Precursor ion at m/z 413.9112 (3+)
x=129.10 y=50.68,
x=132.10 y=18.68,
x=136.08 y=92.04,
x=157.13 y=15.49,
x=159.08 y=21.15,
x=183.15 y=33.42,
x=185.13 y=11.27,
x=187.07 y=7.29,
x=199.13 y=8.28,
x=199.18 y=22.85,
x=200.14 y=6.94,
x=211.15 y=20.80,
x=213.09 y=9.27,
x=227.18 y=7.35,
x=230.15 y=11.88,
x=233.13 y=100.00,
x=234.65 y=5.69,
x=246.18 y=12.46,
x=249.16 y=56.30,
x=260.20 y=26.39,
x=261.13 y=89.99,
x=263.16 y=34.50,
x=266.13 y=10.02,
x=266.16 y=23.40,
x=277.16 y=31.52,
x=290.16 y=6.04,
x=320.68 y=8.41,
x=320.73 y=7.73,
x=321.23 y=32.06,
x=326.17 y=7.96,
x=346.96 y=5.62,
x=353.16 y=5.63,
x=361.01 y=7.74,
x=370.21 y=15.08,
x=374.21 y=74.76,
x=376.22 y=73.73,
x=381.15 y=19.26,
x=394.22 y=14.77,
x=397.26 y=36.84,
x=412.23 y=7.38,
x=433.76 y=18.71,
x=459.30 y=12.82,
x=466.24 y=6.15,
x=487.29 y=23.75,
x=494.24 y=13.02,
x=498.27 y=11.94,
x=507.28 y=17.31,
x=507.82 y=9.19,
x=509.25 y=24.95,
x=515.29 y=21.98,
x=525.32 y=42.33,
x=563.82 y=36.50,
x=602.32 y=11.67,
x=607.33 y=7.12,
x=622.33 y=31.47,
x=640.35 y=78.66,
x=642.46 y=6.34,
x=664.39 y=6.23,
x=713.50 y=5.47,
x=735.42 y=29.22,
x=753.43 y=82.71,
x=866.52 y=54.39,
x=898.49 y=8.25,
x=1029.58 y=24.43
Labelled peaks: y1 = 132.10; immonium Y = 136.08; a2 = 183.15; y3 2+ = 199.13; int LI-CO = 199.18; b2 = 211.15; int LI = 227.18; int PY-CO = 233.13; y4 2+ = 234.65; int YL-CO = 249.16; y2 = 260.20; int PY = 261.13; y5 2+ = 263.16; int GAH = 266.13; int HK = 266.16; int YL = 277.16; y6 2+ = 320.68; b3 = 374.21; y10 3+ = 376.22; int DGAH = 381.15; int GAHK = 394.22; y3 = 397.26; y8 2+ = 433.76; a4 = 459.30; b4 = 487.29; y9 2+ = 515.29; y5 = 525.32; y10 2+ = 563.82; int PYLID = 602.32; y6-H2O = 622.33; y6 = 640.35; y7-H2O = 735.42; y7 = 753.43; y8 = 866.52; y9 = 1029.58
Putative IDs:
#1 LPYLIDGAHKI, probability 99%
Modified residues: none
Elemental formula: C59H94N14O15
Mass error: +7.6 ppm
Precursor neutral mass: 1238.712 Da

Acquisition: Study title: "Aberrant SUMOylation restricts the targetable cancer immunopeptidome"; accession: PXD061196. The sample comes from Homo sapiens. The sample: strain: Karpas-1106P; material: cells (cell line); health: primary mediastinal large B-cell lymphoma; extract: HLA class-I bound peptides (W6/32 immunopurification). The workflow contained no protease digestion step. Fragmentation by HCD; spectra measured on Q Exactive.